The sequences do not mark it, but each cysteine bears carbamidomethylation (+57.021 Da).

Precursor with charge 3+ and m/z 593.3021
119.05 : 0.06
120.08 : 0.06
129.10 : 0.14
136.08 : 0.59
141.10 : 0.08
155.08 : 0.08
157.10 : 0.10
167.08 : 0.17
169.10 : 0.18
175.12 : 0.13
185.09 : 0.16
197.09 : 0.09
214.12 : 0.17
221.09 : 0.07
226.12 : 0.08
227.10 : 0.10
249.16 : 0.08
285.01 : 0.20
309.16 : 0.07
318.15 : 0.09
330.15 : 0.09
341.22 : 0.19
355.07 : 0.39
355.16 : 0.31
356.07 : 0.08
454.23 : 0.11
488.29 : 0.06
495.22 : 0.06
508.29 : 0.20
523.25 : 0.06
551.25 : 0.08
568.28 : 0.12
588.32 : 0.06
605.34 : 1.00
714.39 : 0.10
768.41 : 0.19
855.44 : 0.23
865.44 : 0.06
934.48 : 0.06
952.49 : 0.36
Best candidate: VNPAGEVSAPSYPGYLR selected as M+1
Confidence: highly likely, 90%
Next best: n/a
Chemical formula: C80H121N21O25; Calculated mass: 1775.8842 Da; Matched intensity: 71%; Bonds covered: 8 of 16; Organism: Homo sapiens; Observed mass: 1776.884 Da (M+1 peak); Order not shown by the fragments: V1-N2, P3-E6, V7-A9, G14-L16
Matched peaks: {"Y immonium": 136.08, "internal-PA-28": 141.10, "internal-PG": 155.08, "internal-PS-28": 157.10, "internal-PS-18": 167.08, "internal-PA": 169.10, "y1": 175.12, "internal-PS": 185.09, "b2-17": 197.09, "b2": 214.12, "internal-PAG": 226.12, "internal-YPG": 318.15, "internal-PAGE": 355.16, "internal-PAGEV": 454.23, "y4": 508.29, "b6-17": 551.25, "b6": 568.28, "y5-17": 588.32, "y5": 605.34, "y6": 768.41, "y7": 855.44, "y8-18": 934.48, "y8": 952.49}

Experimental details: Sample: Homo sapiens. Fragmentation by HCD.